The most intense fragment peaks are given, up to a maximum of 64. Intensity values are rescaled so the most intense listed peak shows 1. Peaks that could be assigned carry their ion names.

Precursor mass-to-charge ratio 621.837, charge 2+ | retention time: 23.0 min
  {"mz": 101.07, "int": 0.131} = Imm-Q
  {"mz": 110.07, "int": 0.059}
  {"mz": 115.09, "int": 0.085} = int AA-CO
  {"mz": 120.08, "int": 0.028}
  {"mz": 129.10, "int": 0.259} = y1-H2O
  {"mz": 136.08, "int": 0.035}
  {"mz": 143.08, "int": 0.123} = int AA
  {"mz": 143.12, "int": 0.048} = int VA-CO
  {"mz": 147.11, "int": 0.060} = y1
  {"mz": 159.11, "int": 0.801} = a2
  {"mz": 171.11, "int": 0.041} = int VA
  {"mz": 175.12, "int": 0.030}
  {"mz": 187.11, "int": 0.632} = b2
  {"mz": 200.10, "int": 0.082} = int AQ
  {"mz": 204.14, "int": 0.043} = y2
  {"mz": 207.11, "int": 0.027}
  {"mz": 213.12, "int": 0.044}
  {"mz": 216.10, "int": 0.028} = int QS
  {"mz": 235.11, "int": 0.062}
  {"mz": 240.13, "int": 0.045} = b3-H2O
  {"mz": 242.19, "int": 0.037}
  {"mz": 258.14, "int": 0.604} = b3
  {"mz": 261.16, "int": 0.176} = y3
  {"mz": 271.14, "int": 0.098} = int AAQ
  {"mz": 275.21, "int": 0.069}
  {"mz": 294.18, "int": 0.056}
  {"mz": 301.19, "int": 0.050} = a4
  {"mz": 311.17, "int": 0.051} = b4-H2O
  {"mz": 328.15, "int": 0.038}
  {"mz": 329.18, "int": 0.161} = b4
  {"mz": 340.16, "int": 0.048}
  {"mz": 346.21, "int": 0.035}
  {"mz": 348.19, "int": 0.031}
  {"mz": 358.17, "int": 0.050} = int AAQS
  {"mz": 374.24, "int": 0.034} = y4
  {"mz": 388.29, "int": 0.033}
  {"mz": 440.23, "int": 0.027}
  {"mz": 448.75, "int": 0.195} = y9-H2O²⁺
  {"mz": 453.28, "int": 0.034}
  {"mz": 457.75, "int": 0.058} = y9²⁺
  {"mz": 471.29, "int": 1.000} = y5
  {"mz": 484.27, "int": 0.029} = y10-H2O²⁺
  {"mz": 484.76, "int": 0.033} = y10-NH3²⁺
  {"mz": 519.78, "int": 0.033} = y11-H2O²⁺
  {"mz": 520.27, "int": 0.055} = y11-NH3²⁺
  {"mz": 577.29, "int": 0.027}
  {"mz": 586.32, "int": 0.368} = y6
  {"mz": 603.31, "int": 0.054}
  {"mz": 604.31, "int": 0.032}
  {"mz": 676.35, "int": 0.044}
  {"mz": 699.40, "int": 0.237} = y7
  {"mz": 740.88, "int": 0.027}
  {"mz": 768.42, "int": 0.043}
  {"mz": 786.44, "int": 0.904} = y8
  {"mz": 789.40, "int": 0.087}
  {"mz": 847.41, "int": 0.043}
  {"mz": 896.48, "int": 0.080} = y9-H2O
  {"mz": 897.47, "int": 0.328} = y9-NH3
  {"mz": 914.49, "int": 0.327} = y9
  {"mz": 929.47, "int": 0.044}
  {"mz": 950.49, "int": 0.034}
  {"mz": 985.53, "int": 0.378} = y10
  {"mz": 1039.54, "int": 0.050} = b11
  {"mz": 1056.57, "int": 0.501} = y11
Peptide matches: {"SVAAQSIDPLGGK": "very high"}
Calculated mass: 1241.6616 Da | Matched intensity: 88% | Bond coverage: 11 of 12 | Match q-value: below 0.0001 | Source protein: DNA polymerase III subunit alpha (Amuc_0374, B2UNA1) | Stretches of unproven order: S1-V2

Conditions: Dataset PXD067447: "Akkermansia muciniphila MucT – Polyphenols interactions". The sample was obtained from Akkermansia muciniphila ATCC BAA-835. Conditions of this sample: strain: MucT (ATCC BAA-835); material: cells; medium: basal medium; treatment: vehicle control; time: 21 h. Cleavage enzyme: trypsin. Setup: Orbitrap Exploris 480, HCD.